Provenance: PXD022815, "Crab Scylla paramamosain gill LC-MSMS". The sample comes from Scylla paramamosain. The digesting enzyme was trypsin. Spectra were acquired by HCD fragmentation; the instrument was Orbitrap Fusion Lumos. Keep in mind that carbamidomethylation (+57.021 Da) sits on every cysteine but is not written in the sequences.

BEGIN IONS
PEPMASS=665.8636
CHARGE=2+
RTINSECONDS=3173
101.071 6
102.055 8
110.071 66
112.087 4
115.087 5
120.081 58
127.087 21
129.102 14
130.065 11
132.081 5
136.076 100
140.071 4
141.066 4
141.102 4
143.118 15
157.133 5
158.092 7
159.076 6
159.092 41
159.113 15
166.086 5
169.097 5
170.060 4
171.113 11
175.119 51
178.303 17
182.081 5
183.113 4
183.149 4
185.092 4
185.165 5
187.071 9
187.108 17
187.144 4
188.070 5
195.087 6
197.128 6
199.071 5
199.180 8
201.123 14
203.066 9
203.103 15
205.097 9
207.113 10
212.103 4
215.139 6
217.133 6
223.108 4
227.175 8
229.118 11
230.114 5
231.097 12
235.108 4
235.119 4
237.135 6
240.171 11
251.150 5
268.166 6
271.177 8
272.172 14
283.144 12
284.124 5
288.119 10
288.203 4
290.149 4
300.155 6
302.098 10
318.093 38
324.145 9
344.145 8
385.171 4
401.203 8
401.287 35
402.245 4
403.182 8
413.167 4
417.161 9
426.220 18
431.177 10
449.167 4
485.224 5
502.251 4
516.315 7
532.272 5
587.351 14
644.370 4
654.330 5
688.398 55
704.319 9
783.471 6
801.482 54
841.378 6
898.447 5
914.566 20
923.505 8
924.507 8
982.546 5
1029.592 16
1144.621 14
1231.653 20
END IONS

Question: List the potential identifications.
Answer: VSDDLLTADLLR (confident)

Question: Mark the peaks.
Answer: 175.12 [y1], 288.20 [y2], 401.29 [y3], 516.32 [y4], 587.35 [y5], 688.40 [y6], 801.48 [y7], 914.57 [y8], 1029.59 [y9], 1144.62 [y10], 1231.65 [y11], 187.11 [b2], 417.16 [b4], 158.09 [y1-NH3], 271.18 [y2-NH3], 783.47 [y7-H2O], 169.10 [b2-H2O], 284.12 [b3-H2O], 159.11 [a2], 288.12 [internal TAD], 300.16 [internal ADL], 318.09 [internal SDD], 344.15 [internal DDL], 401.20 [internal LTAD], 431.18 [internal SDDL], 112.09 [imm(R-NH3)]